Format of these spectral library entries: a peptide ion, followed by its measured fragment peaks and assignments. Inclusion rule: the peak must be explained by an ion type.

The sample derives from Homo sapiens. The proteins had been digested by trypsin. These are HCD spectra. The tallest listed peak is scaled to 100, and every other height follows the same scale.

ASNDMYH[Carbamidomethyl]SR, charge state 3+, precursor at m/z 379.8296
104.053: 11 imm(M)
110.071: 32 imm(H)
112.087: 13 imm(R-NH3)
131.081: 25 a2
136.076: 34 imm(Y)
158.093: 18 y1-NH3
159.077: 18 b2
175.119: 100 y1
228.620: 15 y3 2+
262.151: 33 y2
317.110: 14 internal-SND
375.670: 21 y5 2+
433.188: 11 y6 2+
456.231: 36 y3
481.694: 11 y7-NH3 2+
490.209: 14 y7 2+
525.211: 11 y8-NH3 2+
533.722: 16 y8 2+
619.296: 40 y4
865.362: 18 y6
Assignment confidence: highly likely